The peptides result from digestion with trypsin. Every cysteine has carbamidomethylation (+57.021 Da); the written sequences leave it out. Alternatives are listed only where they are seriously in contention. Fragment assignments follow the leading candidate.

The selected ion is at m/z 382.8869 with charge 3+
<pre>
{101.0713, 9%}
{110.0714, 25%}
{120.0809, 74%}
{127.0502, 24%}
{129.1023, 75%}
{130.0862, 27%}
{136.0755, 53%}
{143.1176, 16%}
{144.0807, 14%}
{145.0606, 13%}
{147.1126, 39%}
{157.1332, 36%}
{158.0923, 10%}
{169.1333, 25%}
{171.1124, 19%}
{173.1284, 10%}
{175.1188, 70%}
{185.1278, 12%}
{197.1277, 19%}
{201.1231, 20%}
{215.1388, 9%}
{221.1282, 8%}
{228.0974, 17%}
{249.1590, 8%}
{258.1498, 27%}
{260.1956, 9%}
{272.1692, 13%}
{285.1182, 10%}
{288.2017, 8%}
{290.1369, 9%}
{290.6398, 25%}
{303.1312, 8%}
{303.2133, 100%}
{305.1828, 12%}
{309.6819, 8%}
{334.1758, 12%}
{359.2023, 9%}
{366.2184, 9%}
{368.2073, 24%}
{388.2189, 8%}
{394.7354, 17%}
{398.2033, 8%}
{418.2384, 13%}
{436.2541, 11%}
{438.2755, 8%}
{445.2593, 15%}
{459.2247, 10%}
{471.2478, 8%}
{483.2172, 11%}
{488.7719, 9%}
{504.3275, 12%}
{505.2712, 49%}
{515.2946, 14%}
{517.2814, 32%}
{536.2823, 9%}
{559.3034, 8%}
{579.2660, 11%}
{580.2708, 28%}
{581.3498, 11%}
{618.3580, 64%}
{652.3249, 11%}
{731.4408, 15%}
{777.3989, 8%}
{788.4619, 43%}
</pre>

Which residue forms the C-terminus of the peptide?
R, arginine.

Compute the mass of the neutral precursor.
1145.639 Da, i.e. (m/z − 1.00728) × 3.

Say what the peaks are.
175.1188 y1 +R | 303.2133 y2 +K | 418.2384 y3 +D | 505.2712 y4 +S | 618.3580 y5 +L | 309.6819 y5++ | 731.4408 y6 +L | 366.2184 y6++ | 788.4619 y7 +G | 394.7354 y7++ | 445.2593 y8++ +T | 488.7719 y9++ +S | 517.2814 y10++ +G | 171.1124 b2 +IG | 158.0923 y1-NH3 | 436.2541 y8-H2O++ | 398.2033 b5-H2O | 143.1176 a2 | 303.1312 int GSTG

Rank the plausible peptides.
IGSTGLLSDKR - very high, 99%